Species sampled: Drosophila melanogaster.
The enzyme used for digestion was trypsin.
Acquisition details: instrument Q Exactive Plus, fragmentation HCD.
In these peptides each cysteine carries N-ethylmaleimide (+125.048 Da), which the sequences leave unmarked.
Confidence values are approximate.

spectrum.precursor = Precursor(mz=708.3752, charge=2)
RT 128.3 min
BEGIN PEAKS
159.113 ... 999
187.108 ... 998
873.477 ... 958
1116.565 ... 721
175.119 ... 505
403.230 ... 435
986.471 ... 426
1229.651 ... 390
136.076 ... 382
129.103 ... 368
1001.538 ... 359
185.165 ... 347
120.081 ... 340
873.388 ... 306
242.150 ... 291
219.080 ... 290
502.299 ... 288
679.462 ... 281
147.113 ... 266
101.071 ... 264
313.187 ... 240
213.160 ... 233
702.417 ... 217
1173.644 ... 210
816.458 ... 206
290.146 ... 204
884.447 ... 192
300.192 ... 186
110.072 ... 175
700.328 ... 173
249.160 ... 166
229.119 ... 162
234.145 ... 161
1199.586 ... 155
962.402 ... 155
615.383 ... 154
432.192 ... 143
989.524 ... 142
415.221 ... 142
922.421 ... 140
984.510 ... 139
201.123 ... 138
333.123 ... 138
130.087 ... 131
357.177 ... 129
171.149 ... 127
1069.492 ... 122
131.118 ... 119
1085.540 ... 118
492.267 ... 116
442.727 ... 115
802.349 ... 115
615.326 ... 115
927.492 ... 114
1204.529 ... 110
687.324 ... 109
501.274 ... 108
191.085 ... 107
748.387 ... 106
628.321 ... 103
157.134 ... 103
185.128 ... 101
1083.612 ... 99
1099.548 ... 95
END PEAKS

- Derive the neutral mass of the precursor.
  Subtract 1.00728 from the m/z and multiply the result by 2: 1414.736 Da.

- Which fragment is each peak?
  101.071 is imm(Q), 159.113 is a2, 175.119 is y1, 185.165 is int. VL-CO, 187.108 is b2, 201.123 is int. SL, 213.160 is int. VL, 229.119 is int. LD, 290.146 is y2, 300.192 is b3, 357.177 is int. LDQ, 403.230 is y3, 415.221 is b4, 492.267 is y9-H2O 2+, 501.274 is y9 2+, 502.299 is y4, 615.326 is y11 2+, 615.383 is y5, 702.417 is y6, 816.458 is y7, 873.477 is y8, 984.510 is y9-NH3, 1001.538 is y9, 1099.548 is y10-NH3, 1116.565 is y10, 1229.651 is y11

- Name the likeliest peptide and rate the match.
  1. SVLDQGNSLVLDR (99%)
Probable second peptide in the scan: M(ox)ANVLADCNGLR [z=2] - 219.080 is b2, 333.123 is b3, 432.192 is b4, 687.324 is y5, 802.349 is y6, 873.388 is y7, 986.471 is y8, 1085.540 is y9, 1199.586 is y10